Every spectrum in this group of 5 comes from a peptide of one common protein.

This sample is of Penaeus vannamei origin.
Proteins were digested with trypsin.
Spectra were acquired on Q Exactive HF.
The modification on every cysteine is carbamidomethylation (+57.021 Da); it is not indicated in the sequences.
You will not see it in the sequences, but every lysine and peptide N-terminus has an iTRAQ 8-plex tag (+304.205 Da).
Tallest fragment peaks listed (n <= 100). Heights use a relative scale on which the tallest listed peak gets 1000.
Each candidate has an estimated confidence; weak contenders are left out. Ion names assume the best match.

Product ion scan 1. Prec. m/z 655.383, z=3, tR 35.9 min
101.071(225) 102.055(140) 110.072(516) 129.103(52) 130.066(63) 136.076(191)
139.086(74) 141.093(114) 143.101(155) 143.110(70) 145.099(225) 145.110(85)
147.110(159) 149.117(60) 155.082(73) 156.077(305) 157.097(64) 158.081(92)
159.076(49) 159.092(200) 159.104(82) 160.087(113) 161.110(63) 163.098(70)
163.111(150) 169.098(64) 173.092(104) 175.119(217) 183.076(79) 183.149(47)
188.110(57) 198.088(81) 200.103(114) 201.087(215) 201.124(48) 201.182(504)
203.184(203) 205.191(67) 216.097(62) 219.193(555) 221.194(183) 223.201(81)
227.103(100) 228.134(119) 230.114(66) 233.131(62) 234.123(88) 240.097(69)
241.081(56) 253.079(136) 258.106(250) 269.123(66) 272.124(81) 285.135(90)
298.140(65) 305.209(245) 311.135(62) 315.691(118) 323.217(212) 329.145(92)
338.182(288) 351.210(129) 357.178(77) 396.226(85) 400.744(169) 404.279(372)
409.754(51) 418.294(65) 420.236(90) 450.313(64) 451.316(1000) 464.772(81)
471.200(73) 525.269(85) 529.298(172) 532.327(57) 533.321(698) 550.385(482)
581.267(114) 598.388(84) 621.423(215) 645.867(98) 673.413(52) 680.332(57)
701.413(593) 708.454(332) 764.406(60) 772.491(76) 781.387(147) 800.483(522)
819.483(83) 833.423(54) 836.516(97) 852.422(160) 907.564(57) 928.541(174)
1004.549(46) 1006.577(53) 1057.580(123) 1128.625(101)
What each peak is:
y1 +K: 451.32
y2 +V: 550.39
y3 +A: 621.42
y4 +S: 708.45
y5 +Q: 836.52
y6 +A: 907.56
b1 +V: 404.28
b2 +E: 533.32
b4 +PA: 701.41
b5 +V: 800.48
b6 +Q: 928.54
b7 +E: 1057.58
b8 +A: 1128.63
y5-NH3: 819.48
y5-H2O^2: 409.75
a4: 673.41
a5: 772.49
internal-EPA: 298.14
internal-QEA-H2O: 311.14
internal-QEA: 329.15
internal-VQE: 357.18
internal-PAVQ: 396.23
internal-PAVQE: 525.27
imm Q: 101.07
imm E: 102.06
Peptide call: VEPAVQEAQSAVK (prob. 0.99)

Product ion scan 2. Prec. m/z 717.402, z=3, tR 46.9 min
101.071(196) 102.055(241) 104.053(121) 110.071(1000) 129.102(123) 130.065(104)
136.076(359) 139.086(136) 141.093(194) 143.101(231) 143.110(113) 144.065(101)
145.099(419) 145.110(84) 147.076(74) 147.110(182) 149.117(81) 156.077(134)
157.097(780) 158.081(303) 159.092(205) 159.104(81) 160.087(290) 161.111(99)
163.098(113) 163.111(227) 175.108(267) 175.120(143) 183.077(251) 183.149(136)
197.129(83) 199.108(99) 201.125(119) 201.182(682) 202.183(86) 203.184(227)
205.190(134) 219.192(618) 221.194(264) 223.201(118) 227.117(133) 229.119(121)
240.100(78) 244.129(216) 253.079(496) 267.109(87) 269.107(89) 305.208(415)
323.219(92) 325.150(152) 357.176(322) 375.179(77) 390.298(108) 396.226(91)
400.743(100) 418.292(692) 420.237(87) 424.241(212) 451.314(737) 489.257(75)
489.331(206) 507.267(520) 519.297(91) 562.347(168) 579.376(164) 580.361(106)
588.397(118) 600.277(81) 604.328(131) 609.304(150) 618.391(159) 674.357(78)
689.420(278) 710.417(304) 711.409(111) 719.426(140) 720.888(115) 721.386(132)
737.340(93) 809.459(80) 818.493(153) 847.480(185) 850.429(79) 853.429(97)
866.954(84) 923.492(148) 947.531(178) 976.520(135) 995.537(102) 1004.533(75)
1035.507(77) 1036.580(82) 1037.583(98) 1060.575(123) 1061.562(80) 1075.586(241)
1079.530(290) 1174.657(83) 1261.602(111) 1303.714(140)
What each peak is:
y1 +K: 451.31
y2 +Q: 579.38
y3 +M: 710.42
y4 +H: 847.48
y4^2: 424.24
y5 +E: 976.52
y12^2: 866.95
b1 +I: 418.29
b2 +A: 489.33
b4 +ET: 719.43
b5 +V: 818.49
b6 +E: 947.53
b7 +Q: 1075.59
b8 +V: 1174.66
b9 +E: 1303.71
b10^2 +H: 720.89
b12^2 +MQ: 850.43
y2-NH3: 562.35
a1: 390.30
internal-VEQ: 357.18
imm Q: 101.07
imm E: 102.06
imm M: 104.05
imm H: 110.07
b10^2 M+1: 721.39
Peptide call: IAETVEQVEHMQK (prob. 0.90)

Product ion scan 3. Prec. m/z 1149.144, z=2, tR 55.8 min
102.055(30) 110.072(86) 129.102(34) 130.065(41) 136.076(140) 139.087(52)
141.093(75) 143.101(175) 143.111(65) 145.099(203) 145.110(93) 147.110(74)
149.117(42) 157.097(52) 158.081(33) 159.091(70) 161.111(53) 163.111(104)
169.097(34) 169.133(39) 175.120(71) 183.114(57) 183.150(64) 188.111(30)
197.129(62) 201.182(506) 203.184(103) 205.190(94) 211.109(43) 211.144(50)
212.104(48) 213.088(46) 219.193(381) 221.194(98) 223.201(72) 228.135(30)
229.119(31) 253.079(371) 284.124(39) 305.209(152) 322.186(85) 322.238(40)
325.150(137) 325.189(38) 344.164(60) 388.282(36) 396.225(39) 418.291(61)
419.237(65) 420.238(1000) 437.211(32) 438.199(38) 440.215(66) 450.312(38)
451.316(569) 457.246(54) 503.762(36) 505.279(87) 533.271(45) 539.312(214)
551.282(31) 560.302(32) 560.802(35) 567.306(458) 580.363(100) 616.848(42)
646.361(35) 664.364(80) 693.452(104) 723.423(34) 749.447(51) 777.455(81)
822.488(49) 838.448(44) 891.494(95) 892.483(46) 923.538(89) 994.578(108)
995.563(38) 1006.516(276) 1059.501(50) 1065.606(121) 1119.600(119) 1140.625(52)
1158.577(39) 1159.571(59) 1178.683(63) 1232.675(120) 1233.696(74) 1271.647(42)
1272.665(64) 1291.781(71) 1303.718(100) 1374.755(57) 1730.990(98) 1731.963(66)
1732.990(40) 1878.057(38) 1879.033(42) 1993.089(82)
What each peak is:
y1 +K: 451.32
y2 +E: 580.36
y3 +L: 693.45
y4 +E: 822.49
y5 +T: 923.54
y6 +A: 994.58
y7 +A: 1065.61
y8 +L: 1178.68
y9 +L: 1291.78
y13: 1730.99
y14 +F: 1878.06
b1 +D: 420.24
b2 +F: 567.31
b3 +P: 664.36
b4 +L: 777.46
b5 +N: 891.49
b6 +D: 1006.52
b7 +L: 1119.60
b8 +L: 1232.68
b9 +A: 1303.72
b10 +A: 1374.76
b3-H2O: 646.36
a2: 539.31
a4: 749.45
precursor-NH3^2: 1140.63
internal-PL-CO: 183.15
internal-PL: 211.14
internal-LN: 228.14
internal-DL: 229.12
internal-PLN: 325.19
internal-PLND: 440.22
imm E: 102.06
Peptide call: DFPLNDLLAATELEK (prob. 0.99)

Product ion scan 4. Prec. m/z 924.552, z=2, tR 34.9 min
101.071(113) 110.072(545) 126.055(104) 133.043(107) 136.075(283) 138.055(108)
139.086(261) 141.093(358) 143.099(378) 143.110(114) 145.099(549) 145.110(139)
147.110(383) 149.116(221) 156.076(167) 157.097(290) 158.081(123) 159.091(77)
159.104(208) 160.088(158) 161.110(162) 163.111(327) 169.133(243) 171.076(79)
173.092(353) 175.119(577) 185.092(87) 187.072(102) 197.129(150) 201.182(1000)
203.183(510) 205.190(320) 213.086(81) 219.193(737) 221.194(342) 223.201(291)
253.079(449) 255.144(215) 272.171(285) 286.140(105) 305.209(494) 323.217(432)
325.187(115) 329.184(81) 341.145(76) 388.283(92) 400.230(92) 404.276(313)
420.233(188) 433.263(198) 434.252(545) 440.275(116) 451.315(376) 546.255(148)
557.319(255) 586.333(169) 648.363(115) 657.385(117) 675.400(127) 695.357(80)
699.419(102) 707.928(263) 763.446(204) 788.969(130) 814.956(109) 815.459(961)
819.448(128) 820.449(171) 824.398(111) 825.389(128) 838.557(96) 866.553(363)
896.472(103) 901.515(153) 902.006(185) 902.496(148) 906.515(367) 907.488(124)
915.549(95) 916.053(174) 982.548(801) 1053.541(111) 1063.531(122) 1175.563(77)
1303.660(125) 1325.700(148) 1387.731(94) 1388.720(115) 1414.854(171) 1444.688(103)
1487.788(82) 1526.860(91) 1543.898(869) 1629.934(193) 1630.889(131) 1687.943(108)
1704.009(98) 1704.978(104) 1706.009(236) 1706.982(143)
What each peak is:
y1 +R: 175.12
y2 +P: 272.17
y3 +Q: 400.23
y5 +SV: 586.33
y6 +L: 699.42
y8 +PW: 982.55
y9 +K: 1414.85
y9^2: 707.93
b1 +E: 434.25
b2 +K: 866.55
b6^2: 675.40
b8^2 +VQ: 788.97
y2-NH3: 255.14
a2: 838.56
precursor-H2O^2: 915.55
precursor-NH3^2: 916.05
imm Q: 101.07
imm W: 159.09
Peptide call: EKPWLSVQPR (prob. 0.99)

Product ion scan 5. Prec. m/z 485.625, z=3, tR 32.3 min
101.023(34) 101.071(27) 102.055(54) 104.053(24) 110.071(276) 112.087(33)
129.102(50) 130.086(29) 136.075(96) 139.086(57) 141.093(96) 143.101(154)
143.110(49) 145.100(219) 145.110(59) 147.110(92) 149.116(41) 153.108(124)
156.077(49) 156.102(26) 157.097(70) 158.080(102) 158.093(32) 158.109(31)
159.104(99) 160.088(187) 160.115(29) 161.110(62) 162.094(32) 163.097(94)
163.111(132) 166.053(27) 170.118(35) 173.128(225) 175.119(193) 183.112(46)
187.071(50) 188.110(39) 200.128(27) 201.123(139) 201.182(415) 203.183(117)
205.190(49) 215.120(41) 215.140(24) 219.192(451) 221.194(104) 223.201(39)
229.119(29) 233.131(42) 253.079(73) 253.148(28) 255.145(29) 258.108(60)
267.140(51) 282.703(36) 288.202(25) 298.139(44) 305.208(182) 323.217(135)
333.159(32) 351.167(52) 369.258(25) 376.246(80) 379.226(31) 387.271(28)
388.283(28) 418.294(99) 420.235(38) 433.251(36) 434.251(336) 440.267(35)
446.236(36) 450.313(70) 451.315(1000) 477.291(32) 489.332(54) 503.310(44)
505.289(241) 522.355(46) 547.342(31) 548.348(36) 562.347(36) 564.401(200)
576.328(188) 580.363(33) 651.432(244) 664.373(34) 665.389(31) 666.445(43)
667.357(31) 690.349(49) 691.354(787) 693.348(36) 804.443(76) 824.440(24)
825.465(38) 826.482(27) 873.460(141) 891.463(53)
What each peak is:
y1 +K: 451.32
y2 +L: 564.40
y2^2: 282.70
y3 +S: 651.43
b1 +E: 434.25
b2 +A: 505.29
b3 +A: 576.33
b4 +D: 691.35
b5 +I: 804.44
b6 +S: 891.46
b6-H2O: 873.46
a2: 477.29
internal-AAD: 258.11
imm E: 102.06
Peptide call: EAADISLK (prob. 0.99)

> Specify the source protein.
Dynein heavy chain, cytoplasmic (C7M84_025389, A0A3R7PSP3).